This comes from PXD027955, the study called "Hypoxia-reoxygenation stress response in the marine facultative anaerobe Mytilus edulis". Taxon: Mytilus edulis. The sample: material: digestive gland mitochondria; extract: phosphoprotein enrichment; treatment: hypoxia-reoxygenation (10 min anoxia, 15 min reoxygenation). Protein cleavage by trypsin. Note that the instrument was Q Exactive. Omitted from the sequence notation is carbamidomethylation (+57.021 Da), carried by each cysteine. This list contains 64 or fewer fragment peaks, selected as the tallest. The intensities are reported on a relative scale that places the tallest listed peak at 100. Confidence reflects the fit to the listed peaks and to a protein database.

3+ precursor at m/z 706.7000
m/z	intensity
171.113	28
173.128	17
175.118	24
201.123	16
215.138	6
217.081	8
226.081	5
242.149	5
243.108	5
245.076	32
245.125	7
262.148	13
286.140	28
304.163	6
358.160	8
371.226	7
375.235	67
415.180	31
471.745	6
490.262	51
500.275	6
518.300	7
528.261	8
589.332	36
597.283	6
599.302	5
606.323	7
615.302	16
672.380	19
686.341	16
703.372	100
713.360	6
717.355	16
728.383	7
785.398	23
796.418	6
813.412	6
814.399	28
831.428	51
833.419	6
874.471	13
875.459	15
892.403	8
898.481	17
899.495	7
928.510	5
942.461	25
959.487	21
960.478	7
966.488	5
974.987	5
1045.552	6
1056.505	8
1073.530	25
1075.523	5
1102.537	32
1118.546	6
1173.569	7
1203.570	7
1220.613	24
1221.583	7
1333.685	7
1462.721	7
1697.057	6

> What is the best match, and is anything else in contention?
AVDEIKELFNQQNVDLSR (high)

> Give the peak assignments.
703.372: y6, 375.235: y3, 490.262: y4, 831.428: y7, 589.332: y5, 245.076: int DE, 415.180: b4, 814.399: y7-17, 286.140: b3, 171.113: b2, 942.461: y8-17, 1073.530: y9, 175.118: y1, 1220.613: y10, 785.398: b7, 959.487: y8, 898.481: b8, 173.128: int LS-28, 201.123: int LS, 686.341: y6-17, 262.148: y2, 1056.505: y9-17, 217.081: int DE-28, 528.261: b5, 358.160: int DEI, 371.226: int EIK, 245.125: y2-17, 518.300: int KELF, 1203.570: y10-17, 1462.721: y12, 1333.685: y11, 813.412: y7-18, 1045.552: b9, 243.108: int NQ

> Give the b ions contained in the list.
b2, b3, b4, b5, b7, b8 and b9.

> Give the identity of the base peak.
The peak at m/z 703.372 comes from y6, that is, the last 6 residues (NVDLSR), charge 1+.

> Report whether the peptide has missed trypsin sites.
1, located after K6.